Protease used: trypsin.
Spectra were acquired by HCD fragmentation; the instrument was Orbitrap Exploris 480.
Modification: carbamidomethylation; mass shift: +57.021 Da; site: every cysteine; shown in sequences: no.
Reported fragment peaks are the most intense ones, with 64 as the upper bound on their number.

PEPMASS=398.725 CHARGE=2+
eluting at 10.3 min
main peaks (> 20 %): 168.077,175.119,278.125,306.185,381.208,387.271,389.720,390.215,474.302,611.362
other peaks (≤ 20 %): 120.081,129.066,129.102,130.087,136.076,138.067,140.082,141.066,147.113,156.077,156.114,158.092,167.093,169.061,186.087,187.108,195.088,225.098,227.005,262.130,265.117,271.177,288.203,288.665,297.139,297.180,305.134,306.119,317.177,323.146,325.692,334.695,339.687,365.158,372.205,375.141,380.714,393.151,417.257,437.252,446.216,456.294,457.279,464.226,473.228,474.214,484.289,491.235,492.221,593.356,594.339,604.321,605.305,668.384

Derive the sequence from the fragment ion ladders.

The precursor ion (m/z 398.725, charge 2+) has a neutral mass of 795.435 Da.

y ladder as read from the C-terminus, with water plus a proton (19.018) as the base:
y1 175.119: +156.101 = R
y2 288.203: +113.084 = L/I
y3 387.271: +99.068 = V
y4 474.302: +87.031 = S
y5 611.362: +137.060 = H
y6 668.384: +57.022 = G
Final y -> MH+: 128.06 = Q

b series, N-terminal residue first, counted from a proton (1.007):
b2 186.087: +185.080 = a gap that may be A + N, or G + Q (this step gives no order)
b3 323.146: +137.059 = H

Record: peptide QGHSVIR, matched; mass 795.435 Da, calculated. The ladders do not distinguish L from I.

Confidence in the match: 99%
Fragment assignments: 158.092 is a2; 167.093 is internal-GH-CO; 168.077 is b2-H2O; 169.061 is b2-NH3; 175.119 is y1; 186.087 is b2; 187.108 is internal-SV; 195.088 is internal-GH; 225.098 is internal-HS; 271.177 is y2-NH3; 288.203 is y2; 297.180 is y5-H2O 2+; 305.134 is b3-H2O; 306.119 is b3-NH3; 306.185 is y5 2+; 323.146 is b3; 325.692 is y6-H2O 2+; 334.695 is y6 2+; 387.271 is y3; 389.720 is p-H2O 2+; 390.215 is p-NH3 2+; 393.151 is b4-NH3; 437.252 is internal-HSVI; 456.294 is y4-H2O; 457.279 is y4-NH3; 474.302 is y4; 491.235 is b5-H2O; 492.221 is b5-NH3; 593.356 is y5-H2O; 594.339 is y5-NH3; 604.321 is b6-H2O; 605.305 is b6-NH3; 611.362 is y5; 668.384 is y6